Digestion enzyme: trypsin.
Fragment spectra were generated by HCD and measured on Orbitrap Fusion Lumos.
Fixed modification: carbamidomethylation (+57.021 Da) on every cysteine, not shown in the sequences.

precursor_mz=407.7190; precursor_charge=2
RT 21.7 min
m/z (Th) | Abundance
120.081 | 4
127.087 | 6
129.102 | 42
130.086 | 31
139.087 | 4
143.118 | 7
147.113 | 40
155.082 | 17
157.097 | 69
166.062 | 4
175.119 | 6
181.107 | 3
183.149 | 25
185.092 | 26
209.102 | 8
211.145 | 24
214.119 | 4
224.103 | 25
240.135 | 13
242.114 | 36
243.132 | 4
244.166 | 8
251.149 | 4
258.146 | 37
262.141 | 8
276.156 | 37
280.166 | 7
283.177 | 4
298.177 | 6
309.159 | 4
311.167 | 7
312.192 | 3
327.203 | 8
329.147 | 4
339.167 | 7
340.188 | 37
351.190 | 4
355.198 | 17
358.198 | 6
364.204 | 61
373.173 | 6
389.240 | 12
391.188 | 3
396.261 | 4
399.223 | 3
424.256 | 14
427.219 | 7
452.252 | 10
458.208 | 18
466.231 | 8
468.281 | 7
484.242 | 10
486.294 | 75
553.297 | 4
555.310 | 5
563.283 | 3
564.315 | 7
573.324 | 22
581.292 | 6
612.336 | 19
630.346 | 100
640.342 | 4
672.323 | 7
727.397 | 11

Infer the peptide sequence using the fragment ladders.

Taking the precursor at m/z 407.7190 with its charge of 2+, we get a neutral mass of 813.423 Da.

Stepping through the y ions from the C-terminus, beginning from water plus a proton (19.018):
y1 147.113: +128.095 = K
y2 276.156: +129.043 = E
y3 389.240: +113.084 = L/I
y4 486.294: +97.054 = P
y5 573.324: +87.030 = S
y6 630.346: +57.022 = G
y7 727.397: +97.051 = P
Between the last y ion and the whole peptide (MH+): 87.03 = S

b series from the N-terminal end, starting value H+ (1.007):
b2 185.092: +184.085 = tentatively P + S, order unknown
b3 242.114: +57.022 = G
b4 329.147: +87.033 = S

The match is SPGSPLEK (calculated mass 813.423 Da). Note that the steps do not separate L from I.

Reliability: 0.99
Peaks accounted for: [(630.346, "y6"), (486.294, "y4"), (157.097, "a2"), (364.204, "y7++"), (129.102, "y1-H2O"), (147.113, "y1"), (276.156, "y2"), (340.188, "internal PLE"), (258.146, "y2-H2O"), (242.114, "b3"), (130.086, "y1-NH3"), (185.092, "b2"), (224.103, "b3-H2O"), (183.149, "internal PL-CO"), (211.145, "internal PL"), (573.324, "y5"), (612.336, "y6-H2O"), (355.198, "y7-H2O++"), (155.082, "internal PG"), (389.240, "y3"), (727.397, "y7"), (452.252, "internal PGSPL"), (339.167, "internal PGSP"), (280.166, "internal SPL-H2O"), (427.219, "internal SPLE"), (468.281, "y4-H2O"), (298.177, "internal SPL"), (127.087, "internal PG-CO"), (581.292, "internal PGSPLE"), (555.310, "y5-H2O"), (329.147, "b4"), (214.119, "a3")]